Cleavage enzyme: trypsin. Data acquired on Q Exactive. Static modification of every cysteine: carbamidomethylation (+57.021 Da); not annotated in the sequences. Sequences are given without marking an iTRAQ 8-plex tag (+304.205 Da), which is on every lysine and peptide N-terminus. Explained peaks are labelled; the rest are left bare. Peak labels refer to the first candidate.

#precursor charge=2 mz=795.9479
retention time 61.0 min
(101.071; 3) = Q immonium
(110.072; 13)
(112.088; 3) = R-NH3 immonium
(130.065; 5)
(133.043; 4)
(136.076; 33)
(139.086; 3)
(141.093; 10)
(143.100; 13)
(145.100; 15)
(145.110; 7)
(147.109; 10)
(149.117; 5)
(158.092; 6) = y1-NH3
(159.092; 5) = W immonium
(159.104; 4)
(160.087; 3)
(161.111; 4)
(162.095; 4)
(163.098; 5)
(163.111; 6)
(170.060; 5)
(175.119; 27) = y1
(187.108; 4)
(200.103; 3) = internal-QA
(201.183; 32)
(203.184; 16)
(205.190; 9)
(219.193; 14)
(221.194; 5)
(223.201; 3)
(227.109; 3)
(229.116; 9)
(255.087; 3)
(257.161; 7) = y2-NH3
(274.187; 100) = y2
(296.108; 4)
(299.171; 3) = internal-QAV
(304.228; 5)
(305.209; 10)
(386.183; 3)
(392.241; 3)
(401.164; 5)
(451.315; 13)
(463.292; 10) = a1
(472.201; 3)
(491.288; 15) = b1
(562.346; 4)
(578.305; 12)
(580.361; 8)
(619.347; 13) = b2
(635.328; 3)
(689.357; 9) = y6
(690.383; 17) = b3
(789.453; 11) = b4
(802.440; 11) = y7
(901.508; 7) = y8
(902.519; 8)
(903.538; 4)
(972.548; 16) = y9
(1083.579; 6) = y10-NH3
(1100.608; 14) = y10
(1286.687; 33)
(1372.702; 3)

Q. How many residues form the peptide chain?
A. Peptide length = 11 residues.

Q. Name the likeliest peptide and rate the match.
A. WQAVLAQTDVR
Chance of being right: 0.99